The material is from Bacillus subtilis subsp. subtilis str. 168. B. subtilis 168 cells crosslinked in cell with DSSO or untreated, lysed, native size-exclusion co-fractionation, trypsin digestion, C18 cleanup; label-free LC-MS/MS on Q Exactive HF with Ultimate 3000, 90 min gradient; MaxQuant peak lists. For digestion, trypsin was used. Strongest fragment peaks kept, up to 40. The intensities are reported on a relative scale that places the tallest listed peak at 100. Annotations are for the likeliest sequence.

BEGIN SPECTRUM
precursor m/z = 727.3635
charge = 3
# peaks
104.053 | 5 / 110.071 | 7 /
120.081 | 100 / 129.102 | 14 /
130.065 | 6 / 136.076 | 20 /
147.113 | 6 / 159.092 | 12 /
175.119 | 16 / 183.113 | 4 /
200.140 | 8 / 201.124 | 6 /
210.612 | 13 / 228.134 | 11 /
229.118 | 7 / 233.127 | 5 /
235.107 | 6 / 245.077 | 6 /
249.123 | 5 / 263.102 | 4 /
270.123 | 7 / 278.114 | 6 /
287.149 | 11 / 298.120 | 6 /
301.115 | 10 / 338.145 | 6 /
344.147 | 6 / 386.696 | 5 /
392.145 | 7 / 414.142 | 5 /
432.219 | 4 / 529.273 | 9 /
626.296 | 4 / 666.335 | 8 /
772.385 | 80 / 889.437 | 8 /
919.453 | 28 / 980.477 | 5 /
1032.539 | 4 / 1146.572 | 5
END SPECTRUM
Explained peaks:
m/z 175.119: y_1 +R
m/z 772.385: y_6
m/z 386.696: y_6^2+
m/z 919.453: y_7 +F
m/z 1032.539: y_8 +I
m/z 1146.572: y_9 +N
m/z 301.115: b_3 +ENG
m/z 414.142: b_4-H2O
m/z 626.296: b_6-H2O
m/z 200.140: int(LN-CO)
m/z 228.134: int(LN)
m/z 278.114: int(YGG)
m/z 104.053: imm M
m/z 120.081: imm F
m/z 136.076: imm Y
Possible peptides:
1. ENGMIVYGGLNIFPEEIER: high
Chemical formula: C97H150N24O31S | Monoisotopic mass: 2179.0620 Da | Mass error: +3.1 ppm | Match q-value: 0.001 | Source protein: Uncharacterized acyl--CoA ligase YhfT (yhfT, O07619) | Protein positions: 376-394 | Species: Bacillus subtilis | Order not shown by the fragments: E1-G3, M4-L10, P14-E18